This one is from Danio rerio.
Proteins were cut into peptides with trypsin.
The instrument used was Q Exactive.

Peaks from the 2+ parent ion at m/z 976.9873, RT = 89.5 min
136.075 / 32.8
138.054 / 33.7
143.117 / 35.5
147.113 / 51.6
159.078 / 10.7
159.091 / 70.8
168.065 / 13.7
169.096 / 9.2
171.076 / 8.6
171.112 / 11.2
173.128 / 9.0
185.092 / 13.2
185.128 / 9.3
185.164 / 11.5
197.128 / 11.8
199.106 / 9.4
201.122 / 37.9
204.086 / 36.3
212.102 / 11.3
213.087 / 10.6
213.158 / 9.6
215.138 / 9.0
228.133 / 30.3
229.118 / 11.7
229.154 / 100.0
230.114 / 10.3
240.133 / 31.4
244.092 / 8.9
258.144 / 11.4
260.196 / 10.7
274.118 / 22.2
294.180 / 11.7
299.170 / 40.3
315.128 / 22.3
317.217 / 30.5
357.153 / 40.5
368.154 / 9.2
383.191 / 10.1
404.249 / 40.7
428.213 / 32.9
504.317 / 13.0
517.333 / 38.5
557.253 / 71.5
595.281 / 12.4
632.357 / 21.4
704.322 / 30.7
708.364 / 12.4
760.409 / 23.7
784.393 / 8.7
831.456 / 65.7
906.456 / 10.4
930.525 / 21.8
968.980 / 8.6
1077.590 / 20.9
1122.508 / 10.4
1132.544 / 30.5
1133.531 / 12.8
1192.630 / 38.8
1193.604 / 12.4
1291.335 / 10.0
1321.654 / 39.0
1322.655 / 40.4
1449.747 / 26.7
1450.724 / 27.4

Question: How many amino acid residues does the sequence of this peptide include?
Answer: 17 amino acid residues.

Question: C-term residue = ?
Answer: Lysine, symbol K.

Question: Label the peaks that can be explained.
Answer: y1 +K = 147.11, y2 +L = 260.20, y3 +G = 317.22, y4 +S = 404.25, y5 +L = 517.33, y6 +D = 632.36, y7 +Q = 760.41, y8 +A = 831.46, y9 +V = 930.53, y10 +F = 1077.59, y11 +D = 1192.63, y12 +E = 1321.65, y13 +K = 1449.75, b2 +WS = 274.12, b9 = 1122.51, b3-H2O = 357.15, internal-LSG-H2O = 240.13, internal-LSG = 258.14, internal-VAQ = 299.17, internal-AQD = 315.13, internal-AQDL = 428.21, imm W = 159.09, y12+i = 1322.66

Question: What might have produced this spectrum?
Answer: WSTEKEDFVAQDLSGLK
Est. probability: 0.99

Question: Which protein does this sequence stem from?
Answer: Protein SSUH2 homolog (ssuh2, Q08C76), residues 244 to 260 (not unique: other genes encoding it, 1).

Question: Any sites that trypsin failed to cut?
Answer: 1 found, after K5.

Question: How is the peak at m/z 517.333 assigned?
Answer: What appears at m/z 517.333 is y5, namely the last 5 residues (LSGLK), charge 1+.